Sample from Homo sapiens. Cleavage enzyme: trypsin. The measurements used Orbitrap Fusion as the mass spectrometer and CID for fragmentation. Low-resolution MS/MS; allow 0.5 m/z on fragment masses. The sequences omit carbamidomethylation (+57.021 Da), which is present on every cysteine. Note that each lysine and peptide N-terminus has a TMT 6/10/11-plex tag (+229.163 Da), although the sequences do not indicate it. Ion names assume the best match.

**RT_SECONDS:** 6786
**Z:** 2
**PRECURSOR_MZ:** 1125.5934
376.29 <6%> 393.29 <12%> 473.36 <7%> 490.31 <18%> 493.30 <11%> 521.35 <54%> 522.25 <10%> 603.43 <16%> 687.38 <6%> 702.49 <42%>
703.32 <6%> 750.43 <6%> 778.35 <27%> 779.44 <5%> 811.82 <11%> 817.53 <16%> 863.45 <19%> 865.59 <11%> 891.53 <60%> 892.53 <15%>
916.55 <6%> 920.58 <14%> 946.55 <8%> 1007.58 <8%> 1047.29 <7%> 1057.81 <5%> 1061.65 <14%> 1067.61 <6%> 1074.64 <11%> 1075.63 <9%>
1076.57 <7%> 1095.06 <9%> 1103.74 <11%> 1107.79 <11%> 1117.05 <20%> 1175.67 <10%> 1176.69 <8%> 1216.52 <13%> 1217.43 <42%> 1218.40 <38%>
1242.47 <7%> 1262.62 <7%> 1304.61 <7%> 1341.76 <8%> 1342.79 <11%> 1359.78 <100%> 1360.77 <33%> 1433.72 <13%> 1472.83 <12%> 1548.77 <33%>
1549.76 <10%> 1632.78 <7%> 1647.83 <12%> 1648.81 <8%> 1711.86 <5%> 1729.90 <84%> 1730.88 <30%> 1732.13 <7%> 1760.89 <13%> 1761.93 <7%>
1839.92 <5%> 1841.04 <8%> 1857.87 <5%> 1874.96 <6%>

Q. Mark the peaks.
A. [(376.29, "y1"), (490.31, "y2"), (603.43, "y3"), (702.49, "y4"), (817.53, "y5"), (946.55, "y6"), (1074.64, "y7"), (1175.67, "y8"), (1262.62, "y9"), (1359.78, "y10"), (1472.83, "y11"), (1632.78, "y12"), (1729.90, "y13"), (865.59, "y13++"), (393.29, "b1"), (521.35, "b2"), (778.35, "b4"), (891.53, "b5"), (1304.61, "b9"), (1433.72, "b10"), (1548.77, "b11"), (1647.83, "b12"), (1760.89, "b13"), (1874.96, "b14"), (473.36, "y2-NH3"), (1341.76, "y10-H2O"), (1342.79, "y10-NH3"), (1711.86, "y13-H2O"), (1839.92, "y14-H2O"), (1841.04, "y14-NH3"), (920.58, "y14-H2O++"), (1857.87, "b14-NH3"), (493.30, "a2"), (750.43, "a4"), (863.45, "a5"), (522.25, "b2 13C"), (703.32, "y4 13C"), (779.44, "b4 13C"), (892.53, "b5 13C"), (1360.77, "y10 13C"), (1549.76, "b11 13C"), (1648.81, "b12 13C"), (1730.88, "y13 13C"), (1761.93, "b13 13C")]

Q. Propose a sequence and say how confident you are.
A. YQPCLPSTQEDVINK
Assignment confidence: 0.99

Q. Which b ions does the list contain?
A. b1, b2, b4, b5, b9, b10, b11, b12, b13 and b14.